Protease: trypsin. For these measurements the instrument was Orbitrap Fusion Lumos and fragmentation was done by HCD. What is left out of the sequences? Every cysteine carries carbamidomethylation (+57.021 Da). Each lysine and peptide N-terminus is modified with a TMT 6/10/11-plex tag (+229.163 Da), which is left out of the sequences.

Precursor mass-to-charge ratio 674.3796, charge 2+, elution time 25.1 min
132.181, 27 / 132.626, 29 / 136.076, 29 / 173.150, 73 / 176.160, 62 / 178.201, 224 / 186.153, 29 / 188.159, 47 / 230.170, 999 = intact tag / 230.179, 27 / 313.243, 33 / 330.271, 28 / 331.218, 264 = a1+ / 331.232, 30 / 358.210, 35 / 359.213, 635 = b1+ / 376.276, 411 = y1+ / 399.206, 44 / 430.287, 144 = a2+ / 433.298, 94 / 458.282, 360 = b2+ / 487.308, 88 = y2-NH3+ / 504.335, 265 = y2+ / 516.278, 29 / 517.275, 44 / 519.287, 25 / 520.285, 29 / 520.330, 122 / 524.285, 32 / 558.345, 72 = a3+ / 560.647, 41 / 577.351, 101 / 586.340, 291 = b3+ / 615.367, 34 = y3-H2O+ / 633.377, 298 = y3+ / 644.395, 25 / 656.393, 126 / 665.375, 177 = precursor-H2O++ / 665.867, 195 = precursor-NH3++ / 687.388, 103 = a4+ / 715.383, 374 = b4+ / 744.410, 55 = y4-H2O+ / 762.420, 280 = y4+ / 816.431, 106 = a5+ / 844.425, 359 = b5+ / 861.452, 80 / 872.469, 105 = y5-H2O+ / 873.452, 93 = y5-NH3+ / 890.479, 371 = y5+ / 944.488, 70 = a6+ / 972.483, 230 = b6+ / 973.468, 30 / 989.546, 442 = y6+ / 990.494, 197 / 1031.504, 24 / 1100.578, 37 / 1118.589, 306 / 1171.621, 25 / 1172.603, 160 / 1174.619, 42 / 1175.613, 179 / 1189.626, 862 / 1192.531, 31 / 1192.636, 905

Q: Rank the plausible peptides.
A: EVQEEQK
Probability correct: 99%